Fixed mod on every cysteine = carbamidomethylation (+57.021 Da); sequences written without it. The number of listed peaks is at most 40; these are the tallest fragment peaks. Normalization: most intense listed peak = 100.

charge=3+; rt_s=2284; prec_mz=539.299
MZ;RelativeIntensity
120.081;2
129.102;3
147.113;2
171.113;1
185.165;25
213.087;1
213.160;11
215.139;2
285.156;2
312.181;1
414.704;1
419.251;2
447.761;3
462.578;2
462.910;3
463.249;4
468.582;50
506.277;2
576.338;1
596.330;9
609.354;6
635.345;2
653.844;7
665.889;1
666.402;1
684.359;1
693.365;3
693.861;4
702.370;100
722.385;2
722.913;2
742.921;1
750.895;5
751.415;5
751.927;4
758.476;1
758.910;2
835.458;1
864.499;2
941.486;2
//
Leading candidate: VLPDTMRNLLSTQK
How sure: very strong
Modifications: none; Molecular formula: C69H122N20O22S; Backbone bonds with an ion: 7 of 13; Precursor neutral mass: 1614.875 Da; Stretches of unproven order: T5-L9, S11-Q13
Fragment ions:
129.102 y1-H2O+
147.113 y1+
185.165 a2+
213.087 int. PD
213.160 b2+
463.249 y4+
468.582 y12+++
506.277 y13+++
576.338 y5+
596.330 y10++
653.844 y11++
693.365 y12-H2O++
693.861 y12-NH3++
702.370 y12++
758.910 y13++

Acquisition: Sample conditions: run type: standard. Peptide fragmentation: HCD. No biological sample was used; the peptides were synthesised.